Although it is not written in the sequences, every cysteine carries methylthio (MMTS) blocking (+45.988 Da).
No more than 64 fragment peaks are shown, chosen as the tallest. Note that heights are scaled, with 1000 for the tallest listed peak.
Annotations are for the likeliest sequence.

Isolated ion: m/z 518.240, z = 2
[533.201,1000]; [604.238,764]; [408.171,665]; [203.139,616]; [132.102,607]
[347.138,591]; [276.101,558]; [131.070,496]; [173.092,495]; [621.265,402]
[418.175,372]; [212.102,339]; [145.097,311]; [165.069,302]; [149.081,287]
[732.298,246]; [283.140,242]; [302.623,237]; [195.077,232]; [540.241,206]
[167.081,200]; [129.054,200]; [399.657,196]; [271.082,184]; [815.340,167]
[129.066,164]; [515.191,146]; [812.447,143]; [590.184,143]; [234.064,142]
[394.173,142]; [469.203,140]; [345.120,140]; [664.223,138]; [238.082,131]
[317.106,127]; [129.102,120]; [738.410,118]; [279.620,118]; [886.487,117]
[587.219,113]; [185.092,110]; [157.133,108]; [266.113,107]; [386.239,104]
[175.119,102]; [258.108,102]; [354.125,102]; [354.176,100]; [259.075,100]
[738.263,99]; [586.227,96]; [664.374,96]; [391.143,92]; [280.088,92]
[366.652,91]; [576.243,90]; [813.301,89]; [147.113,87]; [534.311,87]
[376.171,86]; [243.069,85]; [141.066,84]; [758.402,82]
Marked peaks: y1 +L at 132.102, y2 +A at 203.139, b2 +M[+15.9949]Q at 276.101, b3 +A at 347.138, b4 +A at 418.175, b5 +D at 533.201, b6 +A at 604.238, b7 +Q at 732.298, b2-CH4SO at 212.102, b2-NH3 at 259.075, b3-CH4SO at 283.140, b4-CH4SO at 354.176, b5-CH4SO at 469.203, b5-H2O at 515.191, b6-CH4SO at 540.241, b6-H2O at 586.227, b8-H2O at 815.340, a6 at 576.243, internal AAD at 258.108
Interpretation: M[+15.9949]QAADAQTAL 0.99
PTMs: oxidation on M1; Monoisotopic mass: 1034.4703 Da; Cleavages seen: 8 of 9; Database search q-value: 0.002; Protein: Uncharacterized protein (AXG93_399s1250, A0A176WL04); Location: 2046-2055; Taxon: Marchantia polymorpha; Observed mass: 1034.465 Da; Cleavage: one end was not made by the enzyme

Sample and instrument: Species: Marchantia polymorpha. For digestion, trypsin was used. Which instrument and fragmentation? Orbitrap Exploris 480 and HCD.